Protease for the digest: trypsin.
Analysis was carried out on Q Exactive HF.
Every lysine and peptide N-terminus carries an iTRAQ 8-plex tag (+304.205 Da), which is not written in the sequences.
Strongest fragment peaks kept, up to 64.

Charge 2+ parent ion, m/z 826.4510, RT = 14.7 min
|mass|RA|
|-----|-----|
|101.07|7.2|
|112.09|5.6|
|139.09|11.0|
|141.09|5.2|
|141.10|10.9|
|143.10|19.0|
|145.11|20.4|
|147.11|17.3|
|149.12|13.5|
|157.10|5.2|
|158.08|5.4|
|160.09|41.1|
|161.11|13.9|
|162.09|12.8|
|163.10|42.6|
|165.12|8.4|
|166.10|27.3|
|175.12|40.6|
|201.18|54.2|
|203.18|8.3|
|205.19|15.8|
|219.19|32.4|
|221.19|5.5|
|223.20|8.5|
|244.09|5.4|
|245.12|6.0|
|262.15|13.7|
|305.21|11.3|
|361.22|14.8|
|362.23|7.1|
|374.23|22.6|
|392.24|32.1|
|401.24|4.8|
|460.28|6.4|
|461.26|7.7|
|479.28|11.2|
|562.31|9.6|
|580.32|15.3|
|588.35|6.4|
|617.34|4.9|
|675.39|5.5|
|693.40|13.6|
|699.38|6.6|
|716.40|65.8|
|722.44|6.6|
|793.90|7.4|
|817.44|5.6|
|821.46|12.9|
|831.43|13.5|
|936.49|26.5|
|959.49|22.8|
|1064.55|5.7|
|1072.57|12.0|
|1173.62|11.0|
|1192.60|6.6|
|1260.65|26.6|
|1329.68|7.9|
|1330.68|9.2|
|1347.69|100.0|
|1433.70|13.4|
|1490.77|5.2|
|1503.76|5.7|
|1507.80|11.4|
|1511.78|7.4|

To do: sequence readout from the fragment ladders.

For the precursor at m/z 826.4510 in charge state 2+, the neutral mass is 1650.887 Da.

y-ion ladder, read starting at the C-terminus, from H2O plus a proton (19.018):
y1 175.12: +156.10 = R
y2 262.15: +87.03 = S
y3 361.22: +99.07 = V
y4 460.28: +99.06 = V
y5 588.35: +128.07 = Q
y6 716.40: +128.05 = Q
y7 831.43: +115.03 = D
y8 959.49: +128.06 = Q
y9 1072.57: +113.08 = L/I
y10 1173.62: +101.05 = T
y11 1260.65: +87.03 = S
Remainder from the last y ion to MH+: 391.24 = S with the terminal +304.21

The b ladder begins at 1.007 (a proton) and is read from the N-terminus:
b1 392.24: +391.23 = S with the terminal +304.21
b2 479.28: +87.04 = S
b3 580.32: +101.04 = T
b4 693.40: +113.08 = L/I
b5 821.46: +128.06 = Q
b6 936.49: +115.03 = D
b7 1064.55: +128.06 = Q
b8 1192.60: +128.05 = Q

The matching sequence is SSTIQDQQVVSR, which has a calculated mass of 1650.884 Da. Telling L from I takes more than these masses.

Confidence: 99%
Labelled peaks: 101.07 -> Q immonium; 112.09 -> R-NH3 immonium; 175.12 -> y1; 245.12 -> y2-NH3; 262.15 -> y2; 361.22 -> y3; 392.24 -> b1; 460.28 -> y4; 461.26 -> b2-H2O; 479.28 -> b2; 562.31 -> b3-H2O; 580.32 -> b3; 588.35 -> y5; 675.39 -> b4-H2O; 693.40 -> b4; 699.38 -> y6-NH3; 716.40 -> y6; 817.44 -> parent-H2O^2; 821.46 -> b5; 831.43 -> y7; 936.49 -> b6; 959.49 -> y8; 1064.55 -> b7; 1072.57 -> y9; 1173.62 -> y10; 1192.60 -> b8; 1260.65 -> y11